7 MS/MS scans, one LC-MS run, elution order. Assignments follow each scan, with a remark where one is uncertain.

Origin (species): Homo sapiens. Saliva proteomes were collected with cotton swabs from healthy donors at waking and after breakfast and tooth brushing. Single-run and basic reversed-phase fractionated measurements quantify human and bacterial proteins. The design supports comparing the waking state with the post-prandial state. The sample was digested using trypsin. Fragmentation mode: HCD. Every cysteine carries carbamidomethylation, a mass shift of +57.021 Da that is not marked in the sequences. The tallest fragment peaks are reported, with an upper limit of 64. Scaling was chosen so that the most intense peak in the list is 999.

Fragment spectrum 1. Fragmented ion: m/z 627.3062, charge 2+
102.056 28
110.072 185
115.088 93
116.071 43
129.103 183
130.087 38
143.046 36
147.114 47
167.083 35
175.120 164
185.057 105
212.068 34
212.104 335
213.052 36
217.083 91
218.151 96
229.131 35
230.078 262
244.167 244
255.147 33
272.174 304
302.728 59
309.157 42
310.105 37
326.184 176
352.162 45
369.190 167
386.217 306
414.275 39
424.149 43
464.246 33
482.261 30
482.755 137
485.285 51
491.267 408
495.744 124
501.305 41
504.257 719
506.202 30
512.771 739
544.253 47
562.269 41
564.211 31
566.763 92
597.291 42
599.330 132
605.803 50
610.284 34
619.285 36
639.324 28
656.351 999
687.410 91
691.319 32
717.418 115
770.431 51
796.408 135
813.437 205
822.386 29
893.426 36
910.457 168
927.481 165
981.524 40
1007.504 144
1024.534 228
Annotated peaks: y1 +R = 175.120, y2 +P = 272.174, y3 +N = 386.217, y4 +V = 485.285, y5 +N = 599.330, y6 +G = 656.351, y7 +R(+0.98) = 813.437, y8 +N = 927.481, y8²⁺ = 464.246, y9 +P = 1024.534, y9²⁺ = 512.771, b2 +DN = 230.078, y2-NH3 = 255.147, y3-NH3 = 369.190, y6-NH3 = 639.324, y7-NH3 = 796.408, y8-NH3 = 910.457, y9-NH3 = 1007.504, y9-NH3²⁺ = 504.257, b2-H2O = 212.068, b2-NH3 = 213.052, b3-NH3 = 310.105, b4-NH3 = 424.149, int NP = 212.104
Putative IDs:
1. DNPNR(+0.98)GNVNPR: near certain
Intensity explained: 63%
Bonds covered: 9 of 10
Source protein: Actin-binding protein WASF2 (WASF2, Q9Y6W5)
Protein positions: 184-194

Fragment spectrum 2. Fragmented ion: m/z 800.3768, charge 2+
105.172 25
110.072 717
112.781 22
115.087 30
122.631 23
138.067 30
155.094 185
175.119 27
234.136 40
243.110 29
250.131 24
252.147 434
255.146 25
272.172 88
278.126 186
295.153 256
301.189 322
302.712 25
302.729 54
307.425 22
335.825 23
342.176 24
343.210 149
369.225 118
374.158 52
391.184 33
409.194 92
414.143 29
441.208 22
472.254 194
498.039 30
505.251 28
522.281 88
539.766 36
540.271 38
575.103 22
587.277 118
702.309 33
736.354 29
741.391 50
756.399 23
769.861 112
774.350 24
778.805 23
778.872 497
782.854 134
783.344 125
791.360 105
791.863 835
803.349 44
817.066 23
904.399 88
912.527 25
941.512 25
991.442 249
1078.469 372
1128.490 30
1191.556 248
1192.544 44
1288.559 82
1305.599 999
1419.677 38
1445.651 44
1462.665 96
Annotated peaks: y1 +R = 175.119, y2 +P = 272.172, y3 +A = 343.210, y4 +E = 472.254, y5 +D = 587.277, y6 +D = 702.309, y7 +T = 803.349, y8 +T = 904.399, y9 +S = 991.442, y10 +S = 1078.469, y11 +L = 1191.556, y12 +N = 1305.599, y13 +R(+0.98) = 1462.665, b2 +HR(+0.98) = 295.153, b3 +N = 409.194, b4 +L = 522.281, b10 = 1128.490, y2-NH3 = 255.146, y12-NH3 = 1288.559, y13-NH3 = 1445.651, b2-NH3 = 278.126, b3-H2O = 391.184, b4-NH3 = 505.251, b8-NH3²⁺ = 441.208, precursor-H2O²⁺ = 791.360, precursor-NH3²⁺ = 791.863, Imm-H = 110.072
Putative IDs:
1. HR(+0.98)NLSSTTDDEAPR: near certain
Intensity explained: 65%
Bonds covered: 13 of 13
Source protein: Ladinin-1 (LAD1, O00515)
Protein positions: 34-47

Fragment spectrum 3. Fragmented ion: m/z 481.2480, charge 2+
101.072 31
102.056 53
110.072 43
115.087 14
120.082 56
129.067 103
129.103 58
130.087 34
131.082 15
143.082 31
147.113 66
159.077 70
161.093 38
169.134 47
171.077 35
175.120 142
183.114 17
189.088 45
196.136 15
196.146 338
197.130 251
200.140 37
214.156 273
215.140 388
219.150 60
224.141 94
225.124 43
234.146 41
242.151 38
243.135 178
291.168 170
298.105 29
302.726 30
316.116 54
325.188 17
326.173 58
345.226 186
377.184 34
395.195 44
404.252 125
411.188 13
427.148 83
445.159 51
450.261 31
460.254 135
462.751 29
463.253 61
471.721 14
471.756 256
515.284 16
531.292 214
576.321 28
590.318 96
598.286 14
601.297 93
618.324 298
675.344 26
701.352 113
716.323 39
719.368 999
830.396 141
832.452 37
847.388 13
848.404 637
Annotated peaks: y1 +R = 175.120, y3 +AV = 345.226, y4 +D = 460.254, y5 +A = 531.292, y6 +S = 618.324, y7 +T = 719.368, y8 +I = 832.452, b2 +QI = 242.151, y6-NH3 = 601.297, b2-H2O = 224.141, b2-NH3 = 225.124, b3-H2O = 325.188, b3-NH3 = 326.173, b6-H2O = 598.286, a1 = 101.072, a2 = 214.156, precursor-H2O²⁺ = 471.756, int SA-CO = 131.082, int SA = 159.077, int TS-CO = 161.093, int TS-H2O = 171.077, int TS = 189.088, int IT-H2O = 197.130, int IT = 215.140
Putative IDs:
1. QITSADAVR at M+1: very likely
Intensity explained: 55%
Bonds covered: 7 of 8
Source protein: Echinoderm microtubule-associated protein-like 2 (EML2, O95834)
Protein positions: 540-548

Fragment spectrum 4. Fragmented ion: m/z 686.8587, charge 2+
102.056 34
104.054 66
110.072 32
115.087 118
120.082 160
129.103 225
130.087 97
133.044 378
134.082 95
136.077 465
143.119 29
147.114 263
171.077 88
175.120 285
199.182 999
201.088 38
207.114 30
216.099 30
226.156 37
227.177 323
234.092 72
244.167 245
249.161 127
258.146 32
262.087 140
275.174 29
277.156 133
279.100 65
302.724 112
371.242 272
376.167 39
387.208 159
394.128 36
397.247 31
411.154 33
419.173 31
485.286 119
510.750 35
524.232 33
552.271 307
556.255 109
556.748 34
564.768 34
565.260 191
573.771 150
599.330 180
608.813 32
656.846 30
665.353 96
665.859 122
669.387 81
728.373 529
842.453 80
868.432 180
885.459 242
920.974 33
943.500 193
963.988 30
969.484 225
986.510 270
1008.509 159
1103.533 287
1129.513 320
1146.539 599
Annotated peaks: y1 +R = 175.120, y3 +PV = 371.242, y4 +N = 485.286, y5 +N = 599.330, y6 +E = 728.373, y7 +R(+0.98) = 885.459, y8 +T = 986.510, y9 +C = 1146.539, y9²⁺ = 573.771, b2 +LI = 227.177, b3 +C = 387.208, y7-NH3 = 868.432, y8-NH3 = 969.484, y9-NH3 = 1129.513, y9-H2O²⁺ = 564.768, y9-NH3²⁺ = 565.260, a2 = 199.182, int CT-CO = 234.092, int CT = 262.087, int CTR(+0.98) = 419.173, Imm-E = 102.056, Imm-C(cam) = 133.044
Putative IDs:
1. LICTR(+0.98)ENNPVR: near certain
Intensity explained: 57%
Bonds covered: 8 of 10
Source protein: Serine protease inhibitor Kazal-type 5 (SPINK5, Q9NQ38)
Protein positions: 861-871

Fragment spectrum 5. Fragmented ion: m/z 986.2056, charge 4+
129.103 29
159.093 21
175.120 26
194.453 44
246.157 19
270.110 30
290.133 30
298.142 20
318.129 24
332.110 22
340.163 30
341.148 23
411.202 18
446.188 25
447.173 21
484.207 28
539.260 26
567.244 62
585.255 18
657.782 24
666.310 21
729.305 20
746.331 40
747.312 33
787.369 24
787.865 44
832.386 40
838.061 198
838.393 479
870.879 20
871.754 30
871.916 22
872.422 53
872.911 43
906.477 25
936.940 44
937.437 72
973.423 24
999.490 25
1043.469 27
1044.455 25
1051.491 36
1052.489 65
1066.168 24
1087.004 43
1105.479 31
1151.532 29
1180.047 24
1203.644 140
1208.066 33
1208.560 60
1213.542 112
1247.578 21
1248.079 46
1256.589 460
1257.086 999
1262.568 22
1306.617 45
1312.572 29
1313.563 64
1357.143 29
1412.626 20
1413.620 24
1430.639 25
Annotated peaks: y1 +R = 175.120, y15²⁺ = 872.911, y17²⁺ +GA = 936.940, y19²⁺ +QT = 1051.491, y20²⁺ +A = 1087.004, y21²⁺ +Q(+0.98) = 1151.532, y22²⁺ +G = 1180.047, y23²⁺ +G = 1208.560, y24²⁺ +P = 1257.086, y24³⁺ = 838.393, y25²⁺ +V = 1306.617, y26²⁺ +T = 1357.143, y31³⁺ = 1066.168, b2 +WM = 318.129, b3 +Q = 446.188, b6 +VSN = 746.331, b9 +PEA = 1043.469, y24-H2O²⁺ = 1248.079, b6-NH3 = 729.305, b12-H2O = 1312.572, b12-NH3 = 1313.563, b13-NH3 = 1412.626, a2 = 290.133, int PEA = 298.142, int NPE = 341.148, int PEAGE = 484.207, int PEAGET = 585.255, Imm-W = 159.093, y17²⁺ iso1 = 937.437, b13-NH3 iso1 = 1413.620
Putative IDs:
1. WMQVSNPEAGETVPGGQ(+0.98)AQTGASTESGRQEWSSTHPR: very likely
Intensity explained: 57%
Bonds covered: 15 of 36
Source protein: Cornulin (CRNN, Q9UBG3)
Protein positions: 387-423

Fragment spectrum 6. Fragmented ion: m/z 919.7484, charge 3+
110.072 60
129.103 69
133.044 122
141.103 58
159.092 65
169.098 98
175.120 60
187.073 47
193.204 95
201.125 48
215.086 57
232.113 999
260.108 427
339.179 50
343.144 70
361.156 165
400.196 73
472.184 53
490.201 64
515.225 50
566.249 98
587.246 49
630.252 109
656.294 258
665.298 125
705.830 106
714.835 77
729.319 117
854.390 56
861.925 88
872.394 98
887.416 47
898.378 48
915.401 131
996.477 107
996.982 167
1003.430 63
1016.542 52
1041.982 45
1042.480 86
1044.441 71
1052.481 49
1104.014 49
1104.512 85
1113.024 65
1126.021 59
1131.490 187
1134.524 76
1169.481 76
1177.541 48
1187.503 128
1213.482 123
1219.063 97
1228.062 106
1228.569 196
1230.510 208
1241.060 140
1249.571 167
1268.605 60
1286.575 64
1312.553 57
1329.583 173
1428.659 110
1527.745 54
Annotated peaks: y3 +HSR(+0.98) = 400.196, y4 +D = 515.225, y5 +D = 630.252, y6 +V = 729.319, y7 +W = 915.401, y8 +E = 1044.441, y9²⁺ +E = 587.246, y10 +G = 1230.510, y18²⁺ = 1041.982, y20²⁺ +GQ = 1134.524, y22²⁺ +TE = 1249.571, b2 +CV = 260.108, b3 +T = 361.156, b4 +E = 490.201, b9 = 1003.430, b10 +Q = 1131.490, b10²⁺ = 566.249, b12 +PT = 1329.583, b12²⁺ = 665.298, b13 +V = 1428.659, b13²⁺ = 714.835, y7-NH3 = 898.378, y10-NH3 = 1213.482, y22-NH3²⁺ = 1241.060, b3-H2O = 343.144, b4-H2O = 472.184, b12-H2O²⁺ = 656.294, b13-H2O²⁺ = 705.830, a1 = 133.044, a2 = 232.113, int EG = 187.073, int VT = 201.125, Imm-H = 110.072, Imm-W = 159.092, y18²⁺ iso1 = 1042.480
Putative IDs:
1. CVTEGQGDRQPTVVGEEWVDDHSR(+0.98): near certain
Intensity explained: 68%
Bonds covered: 16 of 23
Source protein: Cornulin (CRNN, Q9UBG3)
Protein positions: 425-448

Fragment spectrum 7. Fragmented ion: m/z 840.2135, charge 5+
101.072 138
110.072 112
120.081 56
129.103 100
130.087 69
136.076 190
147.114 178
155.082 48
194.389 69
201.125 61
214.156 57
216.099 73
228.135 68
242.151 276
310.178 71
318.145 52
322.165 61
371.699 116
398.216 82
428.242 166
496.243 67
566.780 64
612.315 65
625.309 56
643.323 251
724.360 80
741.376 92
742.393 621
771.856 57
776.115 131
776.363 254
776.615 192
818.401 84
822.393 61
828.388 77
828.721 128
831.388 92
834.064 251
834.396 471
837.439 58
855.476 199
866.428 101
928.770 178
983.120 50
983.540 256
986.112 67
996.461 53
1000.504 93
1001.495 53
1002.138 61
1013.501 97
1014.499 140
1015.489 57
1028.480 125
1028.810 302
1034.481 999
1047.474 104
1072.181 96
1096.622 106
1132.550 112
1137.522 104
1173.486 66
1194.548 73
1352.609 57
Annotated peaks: y1 +K = 147.114, y3 +HN = 398.216, y5 +VN(+0.98) = 612.315, y14²⁺ = 831.388, y18²⁺ = 1047.474, y24³⁺ = 928.770, y25³⁺ +Y = 983.120, y26³⁺ +G = 1002.138, y27³⁺ +P = 1034.481, y28³⁺ +L = 1072.181, b5 = 643.323, b5²⁺ = 322.165, b6 +V = 742.393, b6²⁺ = 371.699, b7 +I = 855.476, b7²⁺ = 428.242, b8 +Q = 983.540, b9 +L = 1096.622, y1-H2O = 129.103, y1-NH3 = 130.087, b5-H2O = 625.309, int PG = 155.082, int TV = 201.125, int IQ-CO = 214.156, int IQ = 242.151, int PGY = 318.145, Imm-Q = 101.072, Imm-H = 110.072, Imm-Y = 136.076
Putative IDs:
1. HYQTLVIQLPGYPQHQTVTTTEITHHGTCQDVN(+0.98)HNK: likely
2. HYQTLVIQLPGYPQHQTVTTTEITHHGTCQDVNHN(+0.98)K: long shot
The doubt is over which residue is modified.
Source protein: Desmoplakin (DSP, P15924)
Protein positions: 618-653